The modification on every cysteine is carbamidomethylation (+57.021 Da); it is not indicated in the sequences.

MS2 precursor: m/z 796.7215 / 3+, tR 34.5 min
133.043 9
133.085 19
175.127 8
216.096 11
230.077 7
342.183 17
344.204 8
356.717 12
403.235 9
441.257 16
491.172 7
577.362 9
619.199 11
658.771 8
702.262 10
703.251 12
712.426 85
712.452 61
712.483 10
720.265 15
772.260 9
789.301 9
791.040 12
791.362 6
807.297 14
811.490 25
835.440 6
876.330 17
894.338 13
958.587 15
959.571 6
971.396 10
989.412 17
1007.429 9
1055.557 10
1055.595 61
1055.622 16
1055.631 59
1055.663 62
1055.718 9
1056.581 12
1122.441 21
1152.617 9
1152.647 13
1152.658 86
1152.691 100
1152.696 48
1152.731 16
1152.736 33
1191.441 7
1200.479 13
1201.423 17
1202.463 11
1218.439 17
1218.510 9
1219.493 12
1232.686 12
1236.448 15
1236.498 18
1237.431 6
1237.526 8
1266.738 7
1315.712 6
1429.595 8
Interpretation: TNCDQTSSLDNPPFVPLVLDR 0.99
Modified residues: only the fixed ones; Theoretical neutral mass: 2387.1427 Da; Explained intensity: 45%; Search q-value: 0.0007; Neutral mass: 2387.143 Da; Residues whose order the peaks leave open: T1-N2, C3-D4, P16-V18, L19-R21
Fragment ions:
133.043 9 C(cam) immonium
133.085 19 none
175.127 8 none
216.096 11 b2
230.077 7 int. DN
342.183 17 int. PPF
344.204 8 int. PFV
356.717 12 y6^2
403.235 9 y3
441.257 16 int. PPFV
491.172 7 b4
577.362 9 none
619.199 11 b5
658.771 8 none
702.262 10 b6-H2O
703.251 12 b6-NH3
712.426 85 y6
712.452 61 none
712.483 10 none
720.265 15 b6
772.260 9 none
789.301 9 b7-H2O
791.040 12 precursor-NH3^3
791.362 6 precursor-NH3^3 M+1
807.297 14 b7
811.490 25 y7
835.440 6 none
876.330 17 b8-H2O
894.338 13 b8
958.587 15 y8
959.571 6 none
971.396 10 none
989.412 17 b9-H2O
1007.429 9 b9
1055.557 10 none
1055.595 61 none
1055.622 16 y9
1055.631 59 none
1055.663 62 none
1055.718 9 none
1056.581 12 none
1122.441 21 b10
1152.617 9 none
1152.647 13 none
1152.658 86 none
1152.691 100 y10
1152.696 48 none
1152.731 16 none
1152.736 33 none
1191.441 7 none
1200.479 13 none
1201.423 17 none
1202.463 11 none
1218.439 17 b11-H2O
1218.510 9 none
1219.493 12 b11-NH3
1232.686 12 none
1236.448 15 none
1236.498 18 b11
1237.431 6 none
1237.526 8 none
1266.738 7 y11
1315.712 6 none
1429.595 8 none

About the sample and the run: This one is from Opisthorchis viverrini. Experimental condition: material: 120k extracellular vesicles from adult worm excretory/secretory products; medium: RPMI 1640 with 1% glucose; extract: intravesicular cargo proteins (sonication release); fraction: gel slice 2. The protease here was trypsin. These spectra were measured on TripleTOF 6600.